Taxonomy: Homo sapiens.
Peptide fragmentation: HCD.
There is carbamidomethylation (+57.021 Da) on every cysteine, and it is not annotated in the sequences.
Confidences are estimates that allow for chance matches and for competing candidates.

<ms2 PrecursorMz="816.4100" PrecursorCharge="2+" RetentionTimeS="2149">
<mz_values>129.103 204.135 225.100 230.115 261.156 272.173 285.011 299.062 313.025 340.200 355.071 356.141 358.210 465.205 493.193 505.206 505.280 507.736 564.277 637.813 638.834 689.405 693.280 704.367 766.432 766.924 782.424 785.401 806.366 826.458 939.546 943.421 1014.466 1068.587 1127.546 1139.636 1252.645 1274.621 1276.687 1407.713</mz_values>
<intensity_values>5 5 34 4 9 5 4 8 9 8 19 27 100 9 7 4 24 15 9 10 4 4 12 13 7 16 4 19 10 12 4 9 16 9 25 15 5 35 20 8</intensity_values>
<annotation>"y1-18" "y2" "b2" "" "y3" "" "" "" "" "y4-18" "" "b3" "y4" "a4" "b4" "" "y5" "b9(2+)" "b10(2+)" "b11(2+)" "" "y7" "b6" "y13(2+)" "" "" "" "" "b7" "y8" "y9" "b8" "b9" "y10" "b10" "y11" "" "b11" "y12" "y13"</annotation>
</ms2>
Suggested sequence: SHMHAELHALFPGGK
Chance of being right: 90%
Other possibilities: none in contention
PTMs: none | Mass error: +1.0 ppm | Matched intensity: 81% | Protein: E3 ubiquitin-protein ligase CBL-C (CBLC, Q9ULV8) | Protein positions: 129-143 | Protein's organism: Homo sapiens | Order not shown by the fragments: S1-H2, G14-K15